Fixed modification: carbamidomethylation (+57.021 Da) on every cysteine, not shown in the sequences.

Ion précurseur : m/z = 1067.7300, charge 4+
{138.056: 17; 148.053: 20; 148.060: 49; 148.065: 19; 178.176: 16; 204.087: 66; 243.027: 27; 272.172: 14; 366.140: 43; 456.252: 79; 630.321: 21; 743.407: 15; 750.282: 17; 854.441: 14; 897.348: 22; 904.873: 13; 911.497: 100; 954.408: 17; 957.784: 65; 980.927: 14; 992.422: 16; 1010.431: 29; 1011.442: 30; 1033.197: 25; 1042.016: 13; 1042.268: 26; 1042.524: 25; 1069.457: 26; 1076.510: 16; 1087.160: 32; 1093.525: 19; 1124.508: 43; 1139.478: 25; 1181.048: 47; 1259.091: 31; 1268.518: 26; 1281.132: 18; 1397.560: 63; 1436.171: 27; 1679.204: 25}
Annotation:
272.172: y_2
630.321: y_5
743.407: y_6
911.497: y_8
456.252: y_8^2
1124.508: y_20^2
1181.048: y_21^2
1259.091: y_23^2
1436.171: y_26^2
957.784: y_26^3
750.282: b_7
897.348: b_8
1010.431: b_9
1139.478: b_10
1268.518: b_11
1397.560: b_12
1679.204: b_30^2
992.422: b_9-H2O
1011.442: b_9 M+1
Call: TSESSEEFLEEEPEQGVIDFEDESGDKDAQPALETQPR (prob. 0.90)
Mods: none
Theoretical neutral mass: 4266.8724 Da
Mass error: +4.3 ppm
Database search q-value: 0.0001
Residues whose order the peaks leave open: T1-E7, P13-Q15, G16-V17, D19-Q30, P31-A32, E34-Q36, P37-R38

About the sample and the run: Conditions of this sample: organism: Mus musculus; material: brain; treatment: untreated; extract: MAX glycopeptide enrichment. The protease here was trypsin. The mass spectrometer used was Orbitrap Fusion Lumos, with HCD as the fragmentation method.